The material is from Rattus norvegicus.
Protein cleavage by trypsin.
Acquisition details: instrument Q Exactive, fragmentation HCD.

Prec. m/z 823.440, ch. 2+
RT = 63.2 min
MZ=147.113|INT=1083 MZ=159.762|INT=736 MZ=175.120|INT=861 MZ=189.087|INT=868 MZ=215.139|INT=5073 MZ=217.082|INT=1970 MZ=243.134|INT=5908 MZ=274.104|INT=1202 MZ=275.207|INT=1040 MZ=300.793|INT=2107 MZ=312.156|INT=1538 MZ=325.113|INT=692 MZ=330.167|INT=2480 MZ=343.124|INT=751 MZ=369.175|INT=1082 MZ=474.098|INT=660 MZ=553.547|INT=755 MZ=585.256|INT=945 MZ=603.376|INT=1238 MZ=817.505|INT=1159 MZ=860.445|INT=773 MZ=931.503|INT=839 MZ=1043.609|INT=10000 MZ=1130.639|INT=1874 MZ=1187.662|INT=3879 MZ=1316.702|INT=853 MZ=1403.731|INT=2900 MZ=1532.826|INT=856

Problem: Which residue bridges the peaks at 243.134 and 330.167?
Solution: The gap comes to 87.033. The residue that fits is serine (S), residue mass 87.032.

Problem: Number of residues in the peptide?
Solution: Residue count: 15.

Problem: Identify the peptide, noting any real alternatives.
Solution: LESEGSPETLTNLKK (prob. 0.99)

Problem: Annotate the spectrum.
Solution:
- y1, 147.113
- internal ES-CO, 189.087
- a2, 215.139
- internal ES, 217.082
- b2, 243.134
- internal SEG, 274.104
- y2, 275.207
- b3-H2O, 312.156
- b3, 330.167
- b6-H2O, 585.256
- y5, 603.376
- y7, 817.505
- y9, 1043.609
- y10, 1130.639
- y11, 1187.662
- y12, 1316.702
- y13, 1403.731

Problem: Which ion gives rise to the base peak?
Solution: m/z 1043.609 corresponds to y9, i.e. the last 9 residues (PETLTNLKK), charge 1+.